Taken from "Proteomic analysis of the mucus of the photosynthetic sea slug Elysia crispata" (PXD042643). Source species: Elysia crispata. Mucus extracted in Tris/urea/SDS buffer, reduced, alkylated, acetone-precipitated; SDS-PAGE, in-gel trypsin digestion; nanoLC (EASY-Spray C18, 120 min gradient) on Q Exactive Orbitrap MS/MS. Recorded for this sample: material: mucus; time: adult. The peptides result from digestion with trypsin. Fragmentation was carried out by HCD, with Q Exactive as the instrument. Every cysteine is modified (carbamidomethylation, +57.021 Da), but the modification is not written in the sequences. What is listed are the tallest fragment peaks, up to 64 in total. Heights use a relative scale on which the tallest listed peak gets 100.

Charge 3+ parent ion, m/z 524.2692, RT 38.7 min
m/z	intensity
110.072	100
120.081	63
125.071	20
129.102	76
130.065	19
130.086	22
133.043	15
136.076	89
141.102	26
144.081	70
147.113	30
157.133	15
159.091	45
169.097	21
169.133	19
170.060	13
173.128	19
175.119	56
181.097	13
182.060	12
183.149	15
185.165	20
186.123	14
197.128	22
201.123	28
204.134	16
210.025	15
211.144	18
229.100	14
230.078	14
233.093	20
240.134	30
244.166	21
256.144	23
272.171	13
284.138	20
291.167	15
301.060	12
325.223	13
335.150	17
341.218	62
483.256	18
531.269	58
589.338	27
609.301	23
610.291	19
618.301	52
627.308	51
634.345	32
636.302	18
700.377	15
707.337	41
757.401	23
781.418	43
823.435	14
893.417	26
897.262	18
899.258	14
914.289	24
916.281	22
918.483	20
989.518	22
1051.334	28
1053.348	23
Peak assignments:
175.119	y1+
634.345	y6+
781.418	y7+
918.483	y8+
989.518	y9+
230.078	b2+
636.302	b7-NH3+
240.134	internal PAA
110.072	imm(H)
120.081	imm(F)
Top candidate: NDPAAIAHFTTSGIR
Chance of being right: 90%
Modified residues: none; Molecular formula: C68H107N21O22; Matched intensity: 22%; Cleavages seen: 6 of 14; Protein match: Uncharacterized protein (RRG08_037151, A0AAE1A5N1); Residues: 254-268; Organism: Elysia crispata; Measured neutral mass: 1569.786 Da